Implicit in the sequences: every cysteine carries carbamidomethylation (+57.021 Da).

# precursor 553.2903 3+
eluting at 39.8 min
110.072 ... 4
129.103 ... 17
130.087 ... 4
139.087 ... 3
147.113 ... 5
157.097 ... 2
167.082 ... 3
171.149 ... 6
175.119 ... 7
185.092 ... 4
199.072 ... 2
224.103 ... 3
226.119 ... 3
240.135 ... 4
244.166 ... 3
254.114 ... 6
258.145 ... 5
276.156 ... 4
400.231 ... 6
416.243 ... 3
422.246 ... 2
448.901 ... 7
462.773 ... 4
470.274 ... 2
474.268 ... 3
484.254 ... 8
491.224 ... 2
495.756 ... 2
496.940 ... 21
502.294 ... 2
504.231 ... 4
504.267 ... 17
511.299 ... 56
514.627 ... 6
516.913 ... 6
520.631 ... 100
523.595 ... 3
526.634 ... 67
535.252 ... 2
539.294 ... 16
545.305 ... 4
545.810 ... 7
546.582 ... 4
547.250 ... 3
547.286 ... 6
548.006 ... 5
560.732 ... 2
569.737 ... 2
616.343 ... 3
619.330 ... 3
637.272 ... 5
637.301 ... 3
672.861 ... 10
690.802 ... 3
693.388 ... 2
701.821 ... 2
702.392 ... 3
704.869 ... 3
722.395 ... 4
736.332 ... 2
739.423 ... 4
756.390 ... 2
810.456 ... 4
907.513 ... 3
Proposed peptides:
  VVDRS[Phospho]PPASLRPQR, fairly high, 90%
Elemental formula: C67H117N24O23P | Backbone bonds with an ion: 6 of 13 | From protein: Tyrosyl-DNA phosphodiesterase 1 (Tdp1, Q8BJ37) | Protein's organism: Mus musculus | Neutral mass: 1656.849 Da | Residues whose order the peaks leave open: V1-D3, P7-R11, P12-Q13
Fragment assignments:
171.149 → a2
175.119 → y1
226.119 → int. PQ
400.231 → y3
448.901 → y11(3+)
462.773 → y8(2+)
470.274 → b4
502.294 → y9-H2O(2+)
511.299 → y9(2+)
520.631 → parent-H3PO4(3+)
539.294 → b5-H3PO4
545.810 → y10-H3PO4(2+)
547.286 → parent-H2O(3+)
637.272 → b5
693.388 → b13-H3PO4(2+)
739.423 → y6-NH3
810.456 → y7-NH3
907.513 → y8-NH3

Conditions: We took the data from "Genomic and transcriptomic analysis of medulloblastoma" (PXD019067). This sample is of Mus musculus origin. Sample conditions: material: cerebellar neural progenitor cells (primary culture); extract: phosphopeptides. enzyme=trypsin. Mass spectrometer used: LTQ Orbitrap Elite.